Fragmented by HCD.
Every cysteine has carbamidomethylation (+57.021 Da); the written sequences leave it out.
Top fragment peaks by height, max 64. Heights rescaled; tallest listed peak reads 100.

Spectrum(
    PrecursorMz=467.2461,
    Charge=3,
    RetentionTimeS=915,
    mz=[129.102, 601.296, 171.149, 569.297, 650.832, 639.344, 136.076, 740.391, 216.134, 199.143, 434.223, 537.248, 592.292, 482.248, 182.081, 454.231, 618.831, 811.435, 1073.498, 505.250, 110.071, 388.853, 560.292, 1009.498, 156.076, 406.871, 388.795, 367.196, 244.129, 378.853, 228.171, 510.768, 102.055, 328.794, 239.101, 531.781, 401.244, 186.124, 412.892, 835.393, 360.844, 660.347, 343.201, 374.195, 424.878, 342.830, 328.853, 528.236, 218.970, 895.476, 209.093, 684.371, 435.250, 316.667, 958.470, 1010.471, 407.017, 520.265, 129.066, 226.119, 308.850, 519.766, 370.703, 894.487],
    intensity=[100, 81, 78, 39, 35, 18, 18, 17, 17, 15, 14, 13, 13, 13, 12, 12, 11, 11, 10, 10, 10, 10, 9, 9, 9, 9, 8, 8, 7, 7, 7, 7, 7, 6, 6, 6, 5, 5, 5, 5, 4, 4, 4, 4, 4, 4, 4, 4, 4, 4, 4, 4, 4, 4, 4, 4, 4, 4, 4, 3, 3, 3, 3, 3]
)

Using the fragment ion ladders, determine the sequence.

The precursor is at m/z 467.2461, its charge is 3+, and its neutral mass is 1398.716 Da.

y fragments, read from the C-terminus, starting with one water and one proton (19.018):
y1 182.081: +163.063 = Y
y2 239.101: +57.020 = G
y3 367.196: +128.095 = K
y4 454.231: +87.035 = S
y6 639.344: +185.113 = a gap consistent with G + K
y7 740.391: +101.047 = T
y8 811.435: +71.044 = A
y9 958.470: +147.035 = M(+15.99)
y10 1073.498: +115.028 = D
Whole peptide (MH+) minus the last y ion: 326.23 = an unread stretch

Putting the steps together: <326.23>DM[+15.9949]AT<185.113>SKGY. This is not a full sequence.

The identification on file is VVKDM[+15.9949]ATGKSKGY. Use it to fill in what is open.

326.23: VVK, 326.232 by calculation
185.113: GK, 185.116 by calculation
Calculated mass 1398.718 Da; observed 1398.716 Da.

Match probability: 99%
Identified fragments: 601.30 -> y11++; 171.15 -> a2; 569.30 -> y11-CH4SO++; 650.83 -> y12++; 639.34 -> y6; 136.08 -> immonium Y; 740.39 -> y7; 216.13 -> internal KS; 199.14 -> b2; 434.22 -> y12+++; 537.25 -> y10++; 592.29 -> y11-H2O++; 182.08 -> y1; 454.23 -> y4; 618.83 -> y12-CH4SO++; 811.44 -> y8; 1073.50 -> y10; 505.25 -> y10-CH4SO++; 1009.50 -> y10-CH4SO; 367.20 -> y3; 244.13 -> internal KD; 228.17 -> internal VK; 239.10 -> y2; 186.12 -> internal GK; 528.24 -> y10-H2O++; 958.47 -> y9; 370.70 -> y7++